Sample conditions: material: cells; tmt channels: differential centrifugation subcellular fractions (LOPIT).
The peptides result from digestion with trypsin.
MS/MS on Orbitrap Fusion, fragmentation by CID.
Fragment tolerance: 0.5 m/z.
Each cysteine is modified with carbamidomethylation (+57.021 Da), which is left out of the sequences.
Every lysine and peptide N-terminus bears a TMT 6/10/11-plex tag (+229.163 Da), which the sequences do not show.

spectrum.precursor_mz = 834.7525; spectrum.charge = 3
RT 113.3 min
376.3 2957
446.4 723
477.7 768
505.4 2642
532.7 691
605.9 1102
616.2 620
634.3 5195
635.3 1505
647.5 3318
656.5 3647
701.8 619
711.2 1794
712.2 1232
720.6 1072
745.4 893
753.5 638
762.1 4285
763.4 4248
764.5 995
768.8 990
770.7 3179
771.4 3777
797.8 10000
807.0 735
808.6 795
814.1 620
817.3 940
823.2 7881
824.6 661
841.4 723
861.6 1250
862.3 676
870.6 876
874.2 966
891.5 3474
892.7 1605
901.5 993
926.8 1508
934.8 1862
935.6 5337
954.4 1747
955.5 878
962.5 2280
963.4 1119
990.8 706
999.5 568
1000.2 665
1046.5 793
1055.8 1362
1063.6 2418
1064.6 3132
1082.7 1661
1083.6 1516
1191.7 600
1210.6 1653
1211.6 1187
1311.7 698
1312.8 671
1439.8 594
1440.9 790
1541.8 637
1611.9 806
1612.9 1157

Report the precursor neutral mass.
2501.236 Da, from (m/z − 1.00728) × 3.

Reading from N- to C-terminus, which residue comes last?
The residue is lysine (K).

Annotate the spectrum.
376.3 is y_1 | 505.4 is y_2 | 634.3 is y_3 | 763.4 is y_4 | 891.5 is y_5 | 962.5 is y_6 | 1063.6 is y_7 | 1191.7 is y_8 | 841.4 is b_5 | 954.4 is b_6 | 1082.7 is b_7 | 1210.6 is b_8 | 605.9 is b_8^2+ | 1311.7 is b_9 | 656.5 is b_9^2+ | 1439.8 is b_10 | 720.6 is b_10^2+ | 770.7 is b_11^2+ | 1611.9 is b_12 | 870.6 is b_13^2+ | 934.8 is b_14^2+ | 999.5 is b_15^2+ | 745.4 is y_4-H2O | 1046.5 is y_7-NH3 | 701.8 is y_10-H2O^2+ | 762.1 is b_11-H2O^2+ | 797.8 is b_12-H2O^2+ | 861.6 is b_13-H2O^2+ | 635.3 is y_3 isotope | 764.5 is y_4 isotope | 892.7 is y_5 isotope | 955.5 is b_6 isotope | 963.4 is y_6 isotope | 1211.6 is b_8 isotope | 1312.8 is b_9 isotope

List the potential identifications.
SFFDDLQQTQTAQEEEK
Estimated confidence: very high, 99%